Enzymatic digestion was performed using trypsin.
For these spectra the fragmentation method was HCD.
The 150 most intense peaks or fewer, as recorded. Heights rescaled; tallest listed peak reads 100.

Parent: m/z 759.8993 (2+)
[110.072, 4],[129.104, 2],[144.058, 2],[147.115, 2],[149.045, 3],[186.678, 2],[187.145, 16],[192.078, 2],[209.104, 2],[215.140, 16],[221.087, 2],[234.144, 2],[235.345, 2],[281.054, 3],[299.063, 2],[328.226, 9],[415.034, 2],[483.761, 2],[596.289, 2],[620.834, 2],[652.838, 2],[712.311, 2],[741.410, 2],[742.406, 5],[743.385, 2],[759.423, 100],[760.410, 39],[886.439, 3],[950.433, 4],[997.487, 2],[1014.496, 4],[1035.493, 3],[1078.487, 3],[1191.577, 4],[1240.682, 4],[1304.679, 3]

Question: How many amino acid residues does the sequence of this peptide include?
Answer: Residues: 13.

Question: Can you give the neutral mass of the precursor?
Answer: The neutral mass is 1517.784 Da, from (m/z − 1.00728) × 2.

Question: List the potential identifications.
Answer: {"TILIQTHEM(+15.99)TTSK": "99%"}

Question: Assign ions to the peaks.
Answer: 110.072 is immonium H | 129.104 is y1-18 | 147.115 is y1 | 187.145 is a2 | 215.140 is b2 | 234.144 is y2 | 328.226 is b3 | 596.289 is y10^2 | 620.834 is y11-64^2 | 652.838 is y11^2 | 712.311 is y6 | 950.433 is y8 | 1014.496 is y9-64 | 1078.487 is y9 | 1191.577 is y10 | 1304.679 is y11

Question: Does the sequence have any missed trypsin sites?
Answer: Missed cleavages: none.

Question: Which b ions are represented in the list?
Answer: b2 and b3.

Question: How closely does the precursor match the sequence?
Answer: Referenced to the computed m/z of 759.8952, the error is +5.3 ppm.

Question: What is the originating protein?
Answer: Altered inheritance of mitochondria protein 24, mitochondrial (AIM24, P47127), residues 316 to 328.